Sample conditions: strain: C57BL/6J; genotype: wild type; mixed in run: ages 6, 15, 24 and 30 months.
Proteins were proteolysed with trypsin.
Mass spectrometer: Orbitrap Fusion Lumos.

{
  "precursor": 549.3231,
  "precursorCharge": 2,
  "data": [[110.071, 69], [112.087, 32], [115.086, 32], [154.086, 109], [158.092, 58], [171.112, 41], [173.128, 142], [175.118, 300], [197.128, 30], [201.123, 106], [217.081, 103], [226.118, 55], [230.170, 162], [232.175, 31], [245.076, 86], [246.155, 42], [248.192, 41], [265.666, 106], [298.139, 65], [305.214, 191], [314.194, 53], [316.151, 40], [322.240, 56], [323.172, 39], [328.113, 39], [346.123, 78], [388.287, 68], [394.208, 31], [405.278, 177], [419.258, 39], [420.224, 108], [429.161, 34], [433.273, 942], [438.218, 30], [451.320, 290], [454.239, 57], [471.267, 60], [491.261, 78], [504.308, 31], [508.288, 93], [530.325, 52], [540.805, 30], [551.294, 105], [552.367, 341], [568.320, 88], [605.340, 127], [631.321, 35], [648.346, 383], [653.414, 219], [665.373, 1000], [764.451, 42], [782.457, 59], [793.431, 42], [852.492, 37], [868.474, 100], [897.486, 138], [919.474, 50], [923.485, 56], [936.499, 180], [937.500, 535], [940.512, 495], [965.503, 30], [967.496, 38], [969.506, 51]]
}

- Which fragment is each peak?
  175.118 (y1) | 246.155 (y2) | 471.267 (y4) | 568.320 (y5) | 665.373 (y6) | 433.273 (b1) | 530.325 (b2) | 852.492 (b5) | 158.092 (y1-17) | 454.239 (y4-17) | 551.294 (y5-17) | 648.346 (y6-17) | 405.278 (a1) | 540.805 (prec-17^2+) | 323.172 (int. PPQ) | 394.208 (int. PPQA) | 420.224 (int. PPPQ) | 491.261 (int. PPPQA) | 112.087 (imm. R-17) | 305.214 (tag ion)

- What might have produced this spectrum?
  [TMTpro]-QPPPQAR
Probability: 0.95
Also possible: nothing close

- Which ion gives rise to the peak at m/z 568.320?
  The peak at m/z 568.320 belongs to y5, i.e. the last 5 residues (PPQAR), charge 1+.